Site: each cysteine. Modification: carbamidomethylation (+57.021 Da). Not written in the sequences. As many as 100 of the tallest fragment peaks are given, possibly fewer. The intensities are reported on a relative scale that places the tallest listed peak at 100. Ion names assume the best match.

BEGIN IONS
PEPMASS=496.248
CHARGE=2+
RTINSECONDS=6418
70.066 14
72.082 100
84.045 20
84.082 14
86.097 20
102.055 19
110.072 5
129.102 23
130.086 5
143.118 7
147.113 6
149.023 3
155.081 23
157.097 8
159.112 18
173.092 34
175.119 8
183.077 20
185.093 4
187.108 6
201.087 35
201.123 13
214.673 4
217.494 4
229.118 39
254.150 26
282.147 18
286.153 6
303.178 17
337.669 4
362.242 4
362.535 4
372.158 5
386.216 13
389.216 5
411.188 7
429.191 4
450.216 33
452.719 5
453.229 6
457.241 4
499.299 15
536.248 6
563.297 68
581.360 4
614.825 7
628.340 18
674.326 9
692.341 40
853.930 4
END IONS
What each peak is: 175.119 -> y1+ | 303.178 -> y2+ | 450.216 -> y3+ | 563.297 -> y4+ | 692.341 -> y5+ | 201.087 -> b2+ | 286.153 -> y2-NH3+ | 386.216 -> y3-CH4SO+ | 499.299 -> y4-CH4SO+ | 628.340 -> y5-CH4SO+ | 674.326 -> y5-H2O+ | 337.669 -> y5-H2O++ | 183.077 -> b2-H2O+ | 411.188 -> b4-H2O+ | 102.055 -> a1+ | 173.092 -> a2+ | 201.123 -> int. VE-CO | 229.118 -> int. VE | 72.082 -> V immonium | 84.045 -> E-H2O immonium | 86.097 -> L/I immonium
Match: EAVELM[Oxidation]QR
Confidence: 99%
Lower-ranked matches: n/a
Modified residues: oxidation on M6 | Bond coverage: 6 of 7 | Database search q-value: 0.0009 | Precursor neutral mass: 990.481 Da | Order not shown by the fragments: E1-A2

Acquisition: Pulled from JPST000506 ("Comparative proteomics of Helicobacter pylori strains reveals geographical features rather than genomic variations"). Experimental condition: organism: Helicobacter pylori. Proteins were digested with trypsin.